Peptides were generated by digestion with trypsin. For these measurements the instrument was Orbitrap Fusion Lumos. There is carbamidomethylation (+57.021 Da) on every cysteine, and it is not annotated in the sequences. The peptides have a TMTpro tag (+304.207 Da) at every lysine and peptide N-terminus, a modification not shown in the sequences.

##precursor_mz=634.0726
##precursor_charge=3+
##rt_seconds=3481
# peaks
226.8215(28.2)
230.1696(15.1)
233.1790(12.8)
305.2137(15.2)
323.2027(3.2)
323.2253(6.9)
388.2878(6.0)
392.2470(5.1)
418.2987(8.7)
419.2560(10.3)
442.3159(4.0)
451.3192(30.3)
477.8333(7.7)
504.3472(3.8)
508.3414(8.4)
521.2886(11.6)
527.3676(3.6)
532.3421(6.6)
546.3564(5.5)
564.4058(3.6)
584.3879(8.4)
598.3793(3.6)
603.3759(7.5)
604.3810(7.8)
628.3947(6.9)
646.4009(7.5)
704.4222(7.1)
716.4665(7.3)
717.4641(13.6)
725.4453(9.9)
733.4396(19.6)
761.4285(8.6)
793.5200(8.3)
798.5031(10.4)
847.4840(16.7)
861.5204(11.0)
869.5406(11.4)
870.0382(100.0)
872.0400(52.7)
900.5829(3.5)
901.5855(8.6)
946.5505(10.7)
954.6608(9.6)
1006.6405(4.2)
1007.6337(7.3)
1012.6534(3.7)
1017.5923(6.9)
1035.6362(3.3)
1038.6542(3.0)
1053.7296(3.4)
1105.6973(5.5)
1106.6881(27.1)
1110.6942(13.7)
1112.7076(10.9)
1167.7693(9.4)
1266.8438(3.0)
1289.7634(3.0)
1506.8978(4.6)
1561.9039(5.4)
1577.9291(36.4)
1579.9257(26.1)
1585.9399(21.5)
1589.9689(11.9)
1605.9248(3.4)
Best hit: SELVNVAKK
Assignment confidence: confident, 99%
Modifications: only the fixed ones; Elemental formula: C67[13C]21H153N15[15N]6O23; Calculated monoisotopic mass: 1899.1975 Da; Explained intensity: 24%; Cleavages seen: 8 of 8; Measured neutral mass: 1899.196 Da; Residues whose order the peaks leave open: none
Labelled peaks:
451.32: y1 +K
442.32: y2^2 +K
954.66: y3 +A
477.83: y3^2
1053.73: y4 +V
527.37: y4^2
1167.77: y5 +N
584.39: y5^2
1266.84: y6 +V
392.25: b1 +S
521.29: b2 +E
733.44: b4 +LV
847.48: b5 +N
946.55: b6 +V
1017.59: b7 +A
725.45: b8^2 +K
628.39: p-NH3^3
305.21: whole tag